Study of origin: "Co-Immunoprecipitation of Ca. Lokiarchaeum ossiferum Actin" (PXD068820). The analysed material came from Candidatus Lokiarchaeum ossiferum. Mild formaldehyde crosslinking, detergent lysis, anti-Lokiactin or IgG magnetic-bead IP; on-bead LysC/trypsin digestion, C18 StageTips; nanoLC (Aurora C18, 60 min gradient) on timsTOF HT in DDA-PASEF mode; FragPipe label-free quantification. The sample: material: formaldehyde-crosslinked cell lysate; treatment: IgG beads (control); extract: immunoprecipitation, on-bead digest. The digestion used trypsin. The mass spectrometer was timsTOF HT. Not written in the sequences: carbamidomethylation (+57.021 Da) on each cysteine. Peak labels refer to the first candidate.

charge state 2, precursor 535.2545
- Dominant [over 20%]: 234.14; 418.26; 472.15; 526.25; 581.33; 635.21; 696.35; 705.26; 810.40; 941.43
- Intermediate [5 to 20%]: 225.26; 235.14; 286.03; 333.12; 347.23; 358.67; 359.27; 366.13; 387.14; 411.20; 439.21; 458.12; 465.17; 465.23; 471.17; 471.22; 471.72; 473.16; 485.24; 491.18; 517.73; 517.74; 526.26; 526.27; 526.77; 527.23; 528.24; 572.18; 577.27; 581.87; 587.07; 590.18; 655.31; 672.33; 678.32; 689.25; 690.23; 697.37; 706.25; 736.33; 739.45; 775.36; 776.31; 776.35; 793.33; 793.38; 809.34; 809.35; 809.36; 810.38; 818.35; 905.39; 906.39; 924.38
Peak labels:
y2 +SK: 234.14
y4 +AI: 418.26
y5 +Y: 581.33
y6 +D: 696.35
y7 +N: 810.40
y8 +M: 941.43
y8 2+: 471.22
b4-H2O: 471.17
b4-NH3: 472.15
b5-NH3: 635.21
b6-H2O: 705.26
b6-NH3: 706.25
b7-H2O: 818.35
precursor-H2O 2+: 526.25
y8 2+ isotope: 471.72
Top hit: QMNDYAISK (firm)
Chemical formula: C45H72N12O16S
Theoretical neutral mass: 1068.4910 Da
Error: +3.2 ppm
Bond coverage: 6 of 8
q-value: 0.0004
Order not fixed by the main ion series: A6-I7, S8-K9